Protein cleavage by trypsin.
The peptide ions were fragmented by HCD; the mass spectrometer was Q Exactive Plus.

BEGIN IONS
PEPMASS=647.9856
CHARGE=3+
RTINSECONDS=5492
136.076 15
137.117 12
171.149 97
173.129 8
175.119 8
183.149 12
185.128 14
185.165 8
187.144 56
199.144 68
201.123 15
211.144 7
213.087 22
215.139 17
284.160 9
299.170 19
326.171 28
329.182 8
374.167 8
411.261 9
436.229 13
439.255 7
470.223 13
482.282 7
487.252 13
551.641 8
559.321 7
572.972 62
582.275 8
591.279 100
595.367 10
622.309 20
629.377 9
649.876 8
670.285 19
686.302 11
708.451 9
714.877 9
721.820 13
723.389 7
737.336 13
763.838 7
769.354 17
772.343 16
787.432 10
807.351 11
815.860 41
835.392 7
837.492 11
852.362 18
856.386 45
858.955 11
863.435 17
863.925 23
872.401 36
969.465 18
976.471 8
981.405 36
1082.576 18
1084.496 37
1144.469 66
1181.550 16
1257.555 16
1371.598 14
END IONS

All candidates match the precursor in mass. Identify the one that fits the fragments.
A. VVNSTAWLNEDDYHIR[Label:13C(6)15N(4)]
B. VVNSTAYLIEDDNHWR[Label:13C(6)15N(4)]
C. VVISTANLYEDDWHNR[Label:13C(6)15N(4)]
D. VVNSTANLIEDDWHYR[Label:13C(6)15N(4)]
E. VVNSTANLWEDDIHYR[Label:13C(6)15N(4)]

VVISTANLYEDDWHNR[Label:13C(6)15N(4)], choice C. Totals of matched b and y ions: 3 for A, 7 for B, 16 for C, 3 for D and 3 for E.

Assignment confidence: confident
Assignments:
136.076: immonium Y
171.149: a2
173.129: IS-28 internal
185.128: y1
199.144: b2
201.123: IS internal
299.170: y2
374.167: STAN internal
436.229: y3
622.309: y4
686.302: y10^2
721.820: y11^2
737.336: y5
763.838: y12-17^2
772.343: y12^2
807.351: y13-17^2
815.860: y13^2
852.362: y6
872.401: y14^2
981.405: y7
1144.469: y8
1257.555: y9
1371.598: y10